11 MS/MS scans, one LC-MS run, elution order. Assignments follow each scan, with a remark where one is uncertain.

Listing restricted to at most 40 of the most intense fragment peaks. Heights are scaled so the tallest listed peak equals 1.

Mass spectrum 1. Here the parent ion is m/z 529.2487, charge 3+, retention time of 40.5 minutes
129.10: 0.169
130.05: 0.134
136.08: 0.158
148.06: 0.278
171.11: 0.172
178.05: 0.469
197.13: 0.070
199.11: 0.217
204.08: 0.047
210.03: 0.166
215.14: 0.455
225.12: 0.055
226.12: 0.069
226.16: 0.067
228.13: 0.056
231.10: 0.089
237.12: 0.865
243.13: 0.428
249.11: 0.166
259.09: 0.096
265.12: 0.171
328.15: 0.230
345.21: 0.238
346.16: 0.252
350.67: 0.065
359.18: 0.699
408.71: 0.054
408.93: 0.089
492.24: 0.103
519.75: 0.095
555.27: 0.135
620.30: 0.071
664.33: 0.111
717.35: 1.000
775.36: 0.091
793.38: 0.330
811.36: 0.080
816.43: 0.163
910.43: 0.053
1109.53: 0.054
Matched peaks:
ion	m/z
y_1-H2O	130.05
y_1	148.06
y_2-H2O	231.10
y_2	249.11
y_3-H2O	328.15
y_3	346.16
b_9^2	519.75
b_10^2	555.27
y_7	775.36
b_7	811.36
b_8	910.43
b_10	1109.53
Best match: GKHTEEEVQAMPTE
Certainty: almost certain, 99%

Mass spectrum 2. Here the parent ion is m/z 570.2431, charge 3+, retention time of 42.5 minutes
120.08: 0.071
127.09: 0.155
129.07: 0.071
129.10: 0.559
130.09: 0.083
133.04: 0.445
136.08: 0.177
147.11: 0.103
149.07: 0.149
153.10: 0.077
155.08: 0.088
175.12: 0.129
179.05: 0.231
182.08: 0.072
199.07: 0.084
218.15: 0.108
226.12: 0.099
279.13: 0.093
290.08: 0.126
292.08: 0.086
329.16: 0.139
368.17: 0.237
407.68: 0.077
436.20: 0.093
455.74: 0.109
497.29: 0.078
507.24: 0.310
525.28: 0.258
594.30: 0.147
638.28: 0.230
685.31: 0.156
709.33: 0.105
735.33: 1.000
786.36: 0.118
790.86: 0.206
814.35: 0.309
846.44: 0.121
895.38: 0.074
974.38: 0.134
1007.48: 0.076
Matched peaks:
ion	m/z
y_1-H2O	129.10
y_1-NH3	130.09
imm(C(cam))	133.04
y_1	147.11
b_2-H2O	199.07
y_6^2	368.17
b_7	685.31
y_6	735.33
a_8	786.36
b_8	814.35
b_9	974.38
Best match: SENVASPEC[Carbamidomethyl]SNEEEK
Certainty: more likely than not, 75%
Close rivals: anything else - less likely, 25%

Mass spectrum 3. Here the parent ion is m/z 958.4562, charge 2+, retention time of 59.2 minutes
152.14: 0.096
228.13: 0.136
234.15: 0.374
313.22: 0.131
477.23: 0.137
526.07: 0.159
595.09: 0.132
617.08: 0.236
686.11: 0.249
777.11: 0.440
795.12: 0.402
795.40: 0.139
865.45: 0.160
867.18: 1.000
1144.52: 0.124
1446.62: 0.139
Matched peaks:
ion	m/z
b_3	228.13
y_2	234.15
y_5	477.23
y_8	865.45
Best match: LGGLESESDYPYKGADSK
Certainty: highly likely, 90%

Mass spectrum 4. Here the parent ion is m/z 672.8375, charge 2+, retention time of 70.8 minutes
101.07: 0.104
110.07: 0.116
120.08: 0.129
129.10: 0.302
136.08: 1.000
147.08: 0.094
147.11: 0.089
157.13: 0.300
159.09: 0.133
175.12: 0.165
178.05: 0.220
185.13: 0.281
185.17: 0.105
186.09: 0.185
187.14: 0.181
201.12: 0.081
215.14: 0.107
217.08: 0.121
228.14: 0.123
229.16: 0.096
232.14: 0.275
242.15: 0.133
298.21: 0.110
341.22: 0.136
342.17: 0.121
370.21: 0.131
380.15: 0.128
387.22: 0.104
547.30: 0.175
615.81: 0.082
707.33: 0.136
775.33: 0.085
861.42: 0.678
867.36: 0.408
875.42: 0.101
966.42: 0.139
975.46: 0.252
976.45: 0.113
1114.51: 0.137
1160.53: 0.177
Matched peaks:
ion	m/z
imm(Q)	101.07
a_2	157.13
y_1	175.12
b_2	185.13
b_3	242.15
b_4	370.21
y_7	861.42
y_8	975.46
y_10	1160.53
Best match: ALGQNPTEDMIR
Certainty: highly likely, 90%

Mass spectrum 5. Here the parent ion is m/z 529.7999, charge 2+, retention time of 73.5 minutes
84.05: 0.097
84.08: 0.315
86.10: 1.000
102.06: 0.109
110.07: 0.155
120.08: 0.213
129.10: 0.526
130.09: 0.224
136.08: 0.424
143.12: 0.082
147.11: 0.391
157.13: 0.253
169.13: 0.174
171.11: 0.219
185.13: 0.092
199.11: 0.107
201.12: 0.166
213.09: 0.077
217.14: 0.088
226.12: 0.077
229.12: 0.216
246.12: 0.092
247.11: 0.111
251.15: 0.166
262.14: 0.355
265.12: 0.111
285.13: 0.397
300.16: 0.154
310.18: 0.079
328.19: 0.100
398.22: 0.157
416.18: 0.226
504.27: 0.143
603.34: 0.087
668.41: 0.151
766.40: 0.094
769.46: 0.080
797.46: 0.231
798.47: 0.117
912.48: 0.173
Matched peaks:
ion	m/z
imm(E-H2O)	84.05
imm(K-NH3)	84.08
imm(L/I)	86.10
imm(E)	102.06
y_1-H2O	129.10
y_1-NH3	130.09
a_2	143.12
y_1	147.11
b_2	171.11
y_2	262.14
y_4	504.27
b_6	668.41
a_7	769.46
b_7	797.46
b_8	912.48
Best match: GLRDLLEDK
Certainty: almost certain, 99%

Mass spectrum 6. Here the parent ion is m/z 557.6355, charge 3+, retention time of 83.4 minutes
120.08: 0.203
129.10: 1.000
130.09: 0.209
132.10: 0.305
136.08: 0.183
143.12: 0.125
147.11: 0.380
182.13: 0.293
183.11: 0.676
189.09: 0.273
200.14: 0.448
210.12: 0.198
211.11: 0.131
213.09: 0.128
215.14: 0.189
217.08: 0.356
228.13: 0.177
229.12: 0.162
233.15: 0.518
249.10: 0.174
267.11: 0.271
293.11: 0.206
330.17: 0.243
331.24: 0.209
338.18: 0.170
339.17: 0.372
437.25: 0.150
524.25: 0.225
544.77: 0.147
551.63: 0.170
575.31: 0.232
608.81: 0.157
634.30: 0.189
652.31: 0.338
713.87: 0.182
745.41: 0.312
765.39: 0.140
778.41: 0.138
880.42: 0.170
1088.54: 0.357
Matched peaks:
ion	m/z
y_1-H2O	129.10
y_1-NH3	130.09
y_1	147.11
a_2	200.14
b_2-H2O	210.12
b_2-NH3	211.11
b_2	228.13
y_3	331.24
b_3-H2O	338.18
b_3-NH3	339.17
b_4-H2O	437.25
y_10^2	544.77
prec-H2O^3	551.63
y_5	575.31
y_11^2	608.81
y_13-NH3^2	713.87
y_7	745.41
b_7-NH3	778.41
y_10	1088.54
Best match: QVQVKPDMGLEDALK
Certainty: almost certain, 99%

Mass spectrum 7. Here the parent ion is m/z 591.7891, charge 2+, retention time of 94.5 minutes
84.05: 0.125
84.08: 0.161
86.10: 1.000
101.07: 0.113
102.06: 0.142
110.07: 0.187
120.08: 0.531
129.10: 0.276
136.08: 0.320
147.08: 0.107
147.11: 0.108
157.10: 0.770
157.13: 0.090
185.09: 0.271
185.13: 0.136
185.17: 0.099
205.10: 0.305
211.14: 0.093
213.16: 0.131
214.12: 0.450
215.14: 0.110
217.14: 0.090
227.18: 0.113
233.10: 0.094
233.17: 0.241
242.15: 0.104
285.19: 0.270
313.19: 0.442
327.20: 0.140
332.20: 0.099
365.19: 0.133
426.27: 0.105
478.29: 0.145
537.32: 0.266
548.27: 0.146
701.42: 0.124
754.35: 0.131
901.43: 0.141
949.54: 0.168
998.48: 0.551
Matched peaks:
ion	m/z
imm(E-H2O)	84.05
imm(E)	102.06
imm(F)	120.08
a_2	157.10
b_2	185.09
y_9^2	548.27
y_6	754.35
y_7	901.43
y_8	998.48
Best match: SPPFFEAMTR
Certainty: highly likely, 90%

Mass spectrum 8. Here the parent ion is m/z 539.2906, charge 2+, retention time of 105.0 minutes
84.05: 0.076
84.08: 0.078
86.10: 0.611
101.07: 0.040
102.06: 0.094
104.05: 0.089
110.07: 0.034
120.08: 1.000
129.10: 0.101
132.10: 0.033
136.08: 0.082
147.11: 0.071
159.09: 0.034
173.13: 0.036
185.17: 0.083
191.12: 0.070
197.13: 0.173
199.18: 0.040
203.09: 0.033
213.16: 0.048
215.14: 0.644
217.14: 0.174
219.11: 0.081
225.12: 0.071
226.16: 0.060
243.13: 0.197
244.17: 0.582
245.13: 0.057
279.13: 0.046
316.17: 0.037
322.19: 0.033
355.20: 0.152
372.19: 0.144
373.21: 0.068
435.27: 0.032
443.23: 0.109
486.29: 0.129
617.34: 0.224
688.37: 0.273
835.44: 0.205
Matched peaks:
ion	m/z
imm(E-H2O)	84.05
imm(K-NH3)	84.08
imm(L/I)	86.10
a_1	102.06
imm(M)	104.05
imm(F)	120.08
y_1-H2O	129.10
y_1	147.11
internal FA-CO	191.12
internal AM	203.09
a_2	215.14
internal ML-CO	217.14
internal FA	219.11
b_2-H2O	225.12
y_2-H2O	226.16
b_2	243.13
y_2	244.17
internal ML	245.13
internal AML	316.17
y_3-H2O	355.20
b_3-H2O	372.19
y_3	373.21
b_4-H2O	443.23
y_4	486.29
y_5	617.34
y_6	688.37
y_7	835.44
Best match: ELFAMLEPK
Certainty: almost certain, 99%

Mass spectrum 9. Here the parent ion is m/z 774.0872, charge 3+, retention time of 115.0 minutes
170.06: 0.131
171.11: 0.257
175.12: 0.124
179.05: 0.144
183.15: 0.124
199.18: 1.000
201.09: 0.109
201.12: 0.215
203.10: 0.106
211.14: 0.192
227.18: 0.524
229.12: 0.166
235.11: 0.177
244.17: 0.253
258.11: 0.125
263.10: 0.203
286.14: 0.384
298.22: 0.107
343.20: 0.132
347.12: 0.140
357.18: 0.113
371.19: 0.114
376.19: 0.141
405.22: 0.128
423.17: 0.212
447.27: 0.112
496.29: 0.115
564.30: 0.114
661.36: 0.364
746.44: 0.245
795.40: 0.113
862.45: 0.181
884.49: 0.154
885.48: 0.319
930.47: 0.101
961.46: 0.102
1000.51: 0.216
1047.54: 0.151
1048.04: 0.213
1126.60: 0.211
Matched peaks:
ion	m/z
a_2	199.18
b_2	227.18
internal AEG	258.11
b_3	298.22
internal EVQ	357.18
internal IAEG	371.19
y_15^2	862.45
y_19^2	1047.54
y_19^2+i	1048.04
Best match: LIAEGIVTSAEVQEEIAKYEK
Certainty: about even, 60%
Close rivals: anything else - about even, 40%

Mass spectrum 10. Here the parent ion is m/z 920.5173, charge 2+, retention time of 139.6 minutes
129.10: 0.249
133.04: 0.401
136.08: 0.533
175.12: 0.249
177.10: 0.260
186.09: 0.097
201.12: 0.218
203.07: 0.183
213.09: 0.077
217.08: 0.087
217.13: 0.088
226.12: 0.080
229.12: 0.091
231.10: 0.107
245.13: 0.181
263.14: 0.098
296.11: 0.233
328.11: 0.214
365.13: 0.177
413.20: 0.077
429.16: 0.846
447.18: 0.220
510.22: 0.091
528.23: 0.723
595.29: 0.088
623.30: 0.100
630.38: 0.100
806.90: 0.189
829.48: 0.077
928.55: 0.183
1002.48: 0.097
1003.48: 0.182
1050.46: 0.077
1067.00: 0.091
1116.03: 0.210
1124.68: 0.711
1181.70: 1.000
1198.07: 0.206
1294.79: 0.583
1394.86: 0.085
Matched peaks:
ion	m/z
y_1-H2O	129.10
internal TV	201.12
internal TE-H2O	213.09
b_2	217.08
internal TE	231.10
b_3-H2O	328.11
b_4-H2O	429.16
b_4	447.18
b_5-H2O	528.23
y_6	630.38
y_8	829.48
y_9	928.55
y_11	1124.68
y_12	1181.70
y_13	1294.79
Best match: DTETVLGPVVQAGIEALK
Certainty: highly likely, 90%

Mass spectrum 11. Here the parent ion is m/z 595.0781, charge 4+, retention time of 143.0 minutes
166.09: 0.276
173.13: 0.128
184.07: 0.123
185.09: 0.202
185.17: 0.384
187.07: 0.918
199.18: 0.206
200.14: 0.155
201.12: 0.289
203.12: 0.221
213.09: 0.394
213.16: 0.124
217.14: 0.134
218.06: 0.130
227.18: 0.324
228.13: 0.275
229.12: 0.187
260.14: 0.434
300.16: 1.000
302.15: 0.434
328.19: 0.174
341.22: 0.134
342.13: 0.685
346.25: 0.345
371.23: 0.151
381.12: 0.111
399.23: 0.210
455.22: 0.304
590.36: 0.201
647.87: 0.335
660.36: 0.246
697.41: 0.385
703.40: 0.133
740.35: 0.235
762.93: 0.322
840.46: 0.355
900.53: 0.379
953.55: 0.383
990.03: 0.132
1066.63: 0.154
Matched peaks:
ion	m/z
internal PD-CO	185.09
internal LV-CO	185.17
b_2	187.07
internal LI-CO	199.18
internal AK	200.14
internal DL-CO	201.12
internal PD	213.09
internal LV	213.16
internal LI	227.18
internal DL	229.12
b_3	300.16
internal VDL	328.19
internal PDE	342.13
y_3	346.25
a_4	371.23
b_4	399.23
internal PDEL	455.22
y_10^2	590.36
y_11^2	647.87
y_17^3	660.36
y_12^2	697.41
y_6	703.40
b_7	740.35
y_13^2	762.93
y_7	840.46
y_8	953.55
y_17^2	990.03
y_9	1066.63
Best match: GELVPDELMVDLILHELDAKK
Certainty: almost certain, 99%

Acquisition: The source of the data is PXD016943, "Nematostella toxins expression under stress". Organism of origin: Nematostella vectensis. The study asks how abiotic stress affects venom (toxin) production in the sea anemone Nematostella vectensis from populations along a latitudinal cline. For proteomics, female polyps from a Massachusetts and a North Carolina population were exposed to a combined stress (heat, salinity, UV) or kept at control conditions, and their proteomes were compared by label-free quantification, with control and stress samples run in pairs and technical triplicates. Conditions of this sample: material: whole polyps (3 females pooled); strain: North Carolina population; treatment: control (20 °C, normal conditions). Cleaved with trypsin. Acquired on Q Exactive with HCD.